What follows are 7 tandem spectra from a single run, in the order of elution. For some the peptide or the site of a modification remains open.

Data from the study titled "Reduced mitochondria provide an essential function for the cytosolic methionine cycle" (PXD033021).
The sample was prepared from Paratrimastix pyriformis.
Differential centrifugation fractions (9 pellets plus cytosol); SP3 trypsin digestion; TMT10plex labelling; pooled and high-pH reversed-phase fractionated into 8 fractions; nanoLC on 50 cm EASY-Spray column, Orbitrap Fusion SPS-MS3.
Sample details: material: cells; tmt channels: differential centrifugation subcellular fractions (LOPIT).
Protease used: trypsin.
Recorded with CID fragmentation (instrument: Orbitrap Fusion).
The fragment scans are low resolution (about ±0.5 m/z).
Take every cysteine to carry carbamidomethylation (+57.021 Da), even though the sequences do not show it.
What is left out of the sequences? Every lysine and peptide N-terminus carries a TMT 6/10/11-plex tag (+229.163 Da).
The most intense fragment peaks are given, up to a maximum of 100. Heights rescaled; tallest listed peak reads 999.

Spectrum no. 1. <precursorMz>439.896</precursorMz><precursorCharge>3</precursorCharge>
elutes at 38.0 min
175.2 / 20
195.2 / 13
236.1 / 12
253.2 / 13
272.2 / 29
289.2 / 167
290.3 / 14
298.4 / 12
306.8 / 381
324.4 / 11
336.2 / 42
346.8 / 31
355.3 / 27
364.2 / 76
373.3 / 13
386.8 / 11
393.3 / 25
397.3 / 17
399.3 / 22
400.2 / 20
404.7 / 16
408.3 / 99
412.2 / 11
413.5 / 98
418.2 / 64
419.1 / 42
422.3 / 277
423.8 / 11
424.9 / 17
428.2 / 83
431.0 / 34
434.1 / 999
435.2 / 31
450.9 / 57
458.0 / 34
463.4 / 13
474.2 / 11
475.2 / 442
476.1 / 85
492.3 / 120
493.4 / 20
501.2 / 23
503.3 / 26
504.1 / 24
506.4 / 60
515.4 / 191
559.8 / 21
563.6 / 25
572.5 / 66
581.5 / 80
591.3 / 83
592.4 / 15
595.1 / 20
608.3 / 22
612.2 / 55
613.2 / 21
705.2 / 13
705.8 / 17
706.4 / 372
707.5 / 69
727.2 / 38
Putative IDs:
1. YVVDHGQ(deam)NR | very likely, 95%
PTMs: deamidation on Q7
Marked peaks:
175.2  y(1) +R
289.2  y(2) +N
418.2  y(3) +Q(deam)
475.2  y(4) +G
612.2  y(5) +H
306.8  y(5)++
727.2  y(6) +D
364.2  y(6)++
393.3  b(1) +Y
492.3  b(2) +V
591.3  b(3) +V
706.4  b(4) +D
422.3  b(5)++ +H
450.9  b(6)++ +G
515.4  b(7)++ +Q(deam)
572.5  b(8)++ +N
413.5  b(5)-H2O++ or y(7)++
434.1  parent-H2O+++
476.1  y(4) iso1
493.4  b(2) iso1
592.4  b(3) iso1
613.2  y(5) iso1
707.5  b(4) iso1

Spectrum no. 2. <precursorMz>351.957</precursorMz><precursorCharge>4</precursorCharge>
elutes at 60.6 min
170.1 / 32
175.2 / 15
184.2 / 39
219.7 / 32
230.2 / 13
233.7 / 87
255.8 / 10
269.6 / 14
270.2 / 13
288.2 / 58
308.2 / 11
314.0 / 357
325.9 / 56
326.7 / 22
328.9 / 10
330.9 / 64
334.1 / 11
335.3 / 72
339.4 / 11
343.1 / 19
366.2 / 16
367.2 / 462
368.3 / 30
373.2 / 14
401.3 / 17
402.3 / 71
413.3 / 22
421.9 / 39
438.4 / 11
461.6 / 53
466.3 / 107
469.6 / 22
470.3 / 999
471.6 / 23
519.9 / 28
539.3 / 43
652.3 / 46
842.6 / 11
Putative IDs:
1. HVPW(kyn)IHNLR | very likely, 90%
PTMs: oxidation to kynurenine on W4
Marked peaks:
288.2  y(2) +LR
402.3  y(3) +N
539.3  y(4) +H
652.3  y(5) +I
421.9  y(6)++ +W(kyn)
470.3  y(7)++ +P
314.0  y(7)+++
519.9  y(8)++ +V
367.2  b(1) +H
184.2  b(1)++
466.3  b(2) +V
233.7  b(2)++

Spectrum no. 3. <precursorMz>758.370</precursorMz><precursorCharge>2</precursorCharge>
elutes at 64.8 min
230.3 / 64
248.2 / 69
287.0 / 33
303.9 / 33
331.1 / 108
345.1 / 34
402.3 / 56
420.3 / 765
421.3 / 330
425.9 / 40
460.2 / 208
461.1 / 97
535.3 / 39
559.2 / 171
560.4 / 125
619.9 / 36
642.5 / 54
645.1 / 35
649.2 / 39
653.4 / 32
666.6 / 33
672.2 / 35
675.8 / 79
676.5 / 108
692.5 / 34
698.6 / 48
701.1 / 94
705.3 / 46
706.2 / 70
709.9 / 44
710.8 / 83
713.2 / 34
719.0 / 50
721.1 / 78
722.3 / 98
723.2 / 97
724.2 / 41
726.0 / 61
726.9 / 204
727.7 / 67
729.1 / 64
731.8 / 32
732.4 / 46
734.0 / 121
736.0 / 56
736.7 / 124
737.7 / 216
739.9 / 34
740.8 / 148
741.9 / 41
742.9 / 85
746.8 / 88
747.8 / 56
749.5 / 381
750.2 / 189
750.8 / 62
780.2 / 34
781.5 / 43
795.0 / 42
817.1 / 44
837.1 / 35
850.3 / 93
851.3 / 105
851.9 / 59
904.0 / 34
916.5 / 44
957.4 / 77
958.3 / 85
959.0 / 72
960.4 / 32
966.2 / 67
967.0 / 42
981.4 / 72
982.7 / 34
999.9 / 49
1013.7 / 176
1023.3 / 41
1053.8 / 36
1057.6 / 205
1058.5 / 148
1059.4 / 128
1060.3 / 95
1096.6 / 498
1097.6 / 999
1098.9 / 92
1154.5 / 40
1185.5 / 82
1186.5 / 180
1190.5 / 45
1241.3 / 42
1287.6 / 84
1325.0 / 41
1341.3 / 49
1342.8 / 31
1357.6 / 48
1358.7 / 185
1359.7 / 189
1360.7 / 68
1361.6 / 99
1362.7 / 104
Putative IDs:
1. TEVYQMDGSTR | near certain, 99%
PTMs: only the fixed ones
Marked peaks:
420.3  y(4)
535.3  y(5) +D
957.4  y(8) +YQM
1185.5  y(10) +EV
331.1  b(1) +T
460.2  b(2) +E
559.2  b(3) +V
722.3  b(4) +Y
850.3  b(5) +Q
981.4  b(6) +M
1096.6  b(7) +D
345.1  y(3)-H2O
649.2  y(6)-NH3
749.5  parent-H2O++

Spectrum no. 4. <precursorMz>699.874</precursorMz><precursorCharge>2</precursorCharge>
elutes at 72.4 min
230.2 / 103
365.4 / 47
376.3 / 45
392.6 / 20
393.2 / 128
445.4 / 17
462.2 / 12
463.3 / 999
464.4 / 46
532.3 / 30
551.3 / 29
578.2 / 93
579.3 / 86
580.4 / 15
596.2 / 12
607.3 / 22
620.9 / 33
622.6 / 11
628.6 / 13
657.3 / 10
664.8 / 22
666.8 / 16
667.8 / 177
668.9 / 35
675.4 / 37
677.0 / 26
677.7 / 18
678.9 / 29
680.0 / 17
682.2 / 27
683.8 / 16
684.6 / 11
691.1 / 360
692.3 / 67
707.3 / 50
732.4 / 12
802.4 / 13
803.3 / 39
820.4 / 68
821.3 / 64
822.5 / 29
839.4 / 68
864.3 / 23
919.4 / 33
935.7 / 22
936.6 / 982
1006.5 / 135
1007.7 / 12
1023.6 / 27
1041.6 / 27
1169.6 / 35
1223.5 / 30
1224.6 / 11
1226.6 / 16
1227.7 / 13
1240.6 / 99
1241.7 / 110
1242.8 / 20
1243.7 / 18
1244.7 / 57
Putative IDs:
1. YWQNN(deam)SK | near certain, 99%
PTMs: deamidation on N5
Marked peaks:
376.3  y(1) +K
463.3  y(2) +S
578.2  y(3) +N(deam)
820.4  y(5) +QN
1006.5  y(6) +W
393.2  b(1) +Y
579.3  b(2) +W
707.3  b(3) +Q
936.6  b(5) +NN(deam)
675.4  y(4)-NH3
919.4  b(5)-NH3
551.3  a(2)
691.1  parent-H2O++
464.4  y(2) iso1
580.4  b(2) iso1
1007.7  y(6) iso1

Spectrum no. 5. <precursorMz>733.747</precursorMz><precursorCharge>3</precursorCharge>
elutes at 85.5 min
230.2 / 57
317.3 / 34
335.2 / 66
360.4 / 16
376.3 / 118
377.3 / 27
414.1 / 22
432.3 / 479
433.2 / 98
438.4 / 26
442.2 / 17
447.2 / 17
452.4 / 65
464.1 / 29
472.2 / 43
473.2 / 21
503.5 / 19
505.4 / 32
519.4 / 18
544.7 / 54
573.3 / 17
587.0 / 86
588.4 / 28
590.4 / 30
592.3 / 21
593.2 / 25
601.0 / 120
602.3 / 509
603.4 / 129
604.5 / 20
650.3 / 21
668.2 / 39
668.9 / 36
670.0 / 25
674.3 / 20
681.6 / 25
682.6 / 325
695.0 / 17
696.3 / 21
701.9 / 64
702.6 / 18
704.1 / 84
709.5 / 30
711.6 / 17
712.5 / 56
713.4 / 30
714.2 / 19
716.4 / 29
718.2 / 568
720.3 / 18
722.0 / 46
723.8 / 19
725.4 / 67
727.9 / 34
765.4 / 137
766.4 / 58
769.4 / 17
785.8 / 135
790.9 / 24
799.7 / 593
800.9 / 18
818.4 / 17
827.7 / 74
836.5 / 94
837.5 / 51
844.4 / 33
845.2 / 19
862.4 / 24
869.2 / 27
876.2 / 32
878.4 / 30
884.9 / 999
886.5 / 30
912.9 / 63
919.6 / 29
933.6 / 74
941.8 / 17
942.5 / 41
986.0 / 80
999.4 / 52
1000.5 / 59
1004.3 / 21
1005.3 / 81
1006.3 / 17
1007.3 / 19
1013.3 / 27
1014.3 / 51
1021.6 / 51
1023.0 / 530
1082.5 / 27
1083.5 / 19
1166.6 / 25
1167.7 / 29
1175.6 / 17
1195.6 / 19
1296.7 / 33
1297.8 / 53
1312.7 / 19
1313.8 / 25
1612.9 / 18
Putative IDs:
1. SN(deam)NKPSLYAYPEK | toss-up, 60%
2. SNN(deam)KPSLYAYPEK | long shot, 35%
These differ only in where the modification sits.
Marked peaks, assuming the first:
376.3  y(1) +K
505.4  y(2) +E
602.3  y(3) +P
765.4  y(4) +Y
836.5  y(5) +A
999.4  y(6) +Y
1296.7  y(9) +PSL
884.9  y(11)++ +NK
317.3  b(1) +S
432.3  b(2) +N(deam)
452.4  b(4)++ +NK
1000.5  b(5) +P
601.0  b(7)++ +SL
682.6  b(8)++ +Y
718.2  b(9)++ +A
799.7  b(10)++ +Y
886.5  b(4)-NH3
377.3  y(1) iso1
433.2  b(2) iso1
603.4  y(3) iso1
766.4  y(4) iso1
837.5  y(5) iso1

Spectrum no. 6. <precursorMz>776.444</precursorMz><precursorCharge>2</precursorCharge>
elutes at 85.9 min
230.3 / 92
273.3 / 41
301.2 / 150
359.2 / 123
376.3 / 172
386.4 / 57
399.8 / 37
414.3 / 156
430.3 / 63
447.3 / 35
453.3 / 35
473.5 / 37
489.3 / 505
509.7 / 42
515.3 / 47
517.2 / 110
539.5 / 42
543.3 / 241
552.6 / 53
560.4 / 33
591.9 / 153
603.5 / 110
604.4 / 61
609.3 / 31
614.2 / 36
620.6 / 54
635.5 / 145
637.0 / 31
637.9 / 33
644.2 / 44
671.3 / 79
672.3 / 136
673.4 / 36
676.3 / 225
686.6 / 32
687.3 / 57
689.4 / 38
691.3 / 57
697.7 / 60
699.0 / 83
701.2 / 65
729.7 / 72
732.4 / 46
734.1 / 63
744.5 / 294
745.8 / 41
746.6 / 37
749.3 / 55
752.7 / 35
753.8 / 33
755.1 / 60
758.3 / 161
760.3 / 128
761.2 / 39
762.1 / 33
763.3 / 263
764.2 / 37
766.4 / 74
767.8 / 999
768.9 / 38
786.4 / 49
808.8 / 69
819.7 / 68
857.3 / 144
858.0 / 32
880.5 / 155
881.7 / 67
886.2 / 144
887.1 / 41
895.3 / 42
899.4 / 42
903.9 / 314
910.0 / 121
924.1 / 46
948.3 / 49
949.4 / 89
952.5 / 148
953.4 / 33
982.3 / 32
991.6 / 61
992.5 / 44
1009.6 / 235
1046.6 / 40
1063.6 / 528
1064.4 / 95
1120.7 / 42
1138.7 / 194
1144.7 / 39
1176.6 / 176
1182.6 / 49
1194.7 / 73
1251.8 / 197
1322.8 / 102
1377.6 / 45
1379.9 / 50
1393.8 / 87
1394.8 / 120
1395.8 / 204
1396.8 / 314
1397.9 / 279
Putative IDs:
1. ALEQ(deam)NYNLK | likely, 75%
2. ALEQN(deam)YNLK | long shot, 20%
These differ only in where the modification sits.
Marked peaks, assuming the first:
376.3  y(1) +K
489.3  y(2) +L
603.5  y(3) +N
766.4  y(4) +Y
880.5  y(5) +N
1009.6  y(6) +Q(deam)
1138.7  y(7) +E
1251.8  y(8) +L
301.2  b(1) +A
414.3  b(2) +L
543.3  b(3) +E
672.3  b(4) +Q(deam)
786.4  b(5) +N
949.4  b(6) +Y
1063.6  b(7) +N
1176.6  b(8) +L
359.2  y(1)-NH3
991.6  y(6)-H2O
1046.6  b(7)-NH3
273.3  a(1)
515.3  a(3)
767.8  parent-H2O++
673.4  b(4) iso1
881.7  y(5) iso1

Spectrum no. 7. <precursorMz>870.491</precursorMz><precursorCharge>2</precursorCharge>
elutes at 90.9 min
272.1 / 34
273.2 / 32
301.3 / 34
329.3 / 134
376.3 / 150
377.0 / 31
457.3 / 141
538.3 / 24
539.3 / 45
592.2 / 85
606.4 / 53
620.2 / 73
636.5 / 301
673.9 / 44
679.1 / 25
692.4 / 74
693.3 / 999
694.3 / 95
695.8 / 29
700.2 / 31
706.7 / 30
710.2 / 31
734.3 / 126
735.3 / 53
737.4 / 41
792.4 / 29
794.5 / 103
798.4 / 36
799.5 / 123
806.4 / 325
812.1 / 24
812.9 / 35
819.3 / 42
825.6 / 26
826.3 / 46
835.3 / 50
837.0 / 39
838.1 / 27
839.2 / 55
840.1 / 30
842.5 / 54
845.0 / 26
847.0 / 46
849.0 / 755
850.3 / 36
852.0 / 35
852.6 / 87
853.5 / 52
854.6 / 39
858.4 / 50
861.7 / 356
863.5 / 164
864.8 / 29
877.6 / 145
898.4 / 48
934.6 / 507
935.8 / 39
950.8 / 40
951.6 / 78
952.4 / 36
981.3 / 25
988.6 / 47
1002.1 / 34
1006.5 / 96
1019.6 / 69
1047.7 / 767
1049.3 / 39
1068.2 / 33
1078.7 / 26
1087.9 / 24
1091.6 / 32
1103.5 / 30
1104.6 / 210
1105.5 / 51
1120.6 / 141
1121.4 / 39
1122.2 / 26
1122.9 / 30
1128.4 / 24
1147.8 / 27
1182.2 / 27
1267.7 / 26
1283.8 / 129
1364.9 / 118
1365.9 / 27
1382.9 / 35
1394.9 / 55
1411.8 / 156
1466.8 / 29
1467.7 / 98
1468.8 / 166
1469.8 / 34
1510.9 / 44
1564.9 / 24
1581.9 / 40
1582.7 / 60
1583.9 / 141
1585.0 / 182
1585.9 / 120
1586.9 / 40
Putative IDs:
1. VQYNQ(deam)AIGPYK | very likely, 90%
2. VQYN(deam)QAIGPYK | long shot, 10%
These differ only in where the modification sits.
PTMs: deamidation on Q5
Marked peaks, assuming the first:
376.3  y(1) +K
539.3  y(2) +Y
636.5  y(3) +P
693.3  y(4) +G
806.4  y(5) +I
877.6  y(6) +A
1006.5  y(7) +Q(deam)
1120.6  y(8) +N
1283.8  y(9) +Y
1411.8  y(10) +Q
329.3  b(1) +V
457.3  b(2) +Q
734.3  b(4) +YN
863.5  b(5) +Q(deam)
934.6  b(6) +A
1047.7  b(7) +I
1104.6  b(8) +G
1364.9  b(10) +PY
301.3  a(1)
592.2  a(3)
861.7  parent-H2O++
694.3  y(4) iso1
735.3  b(4) iso1
1105.5  b(8) iso1
1121.4  y(8) iso1
1365.9  b(10) iso1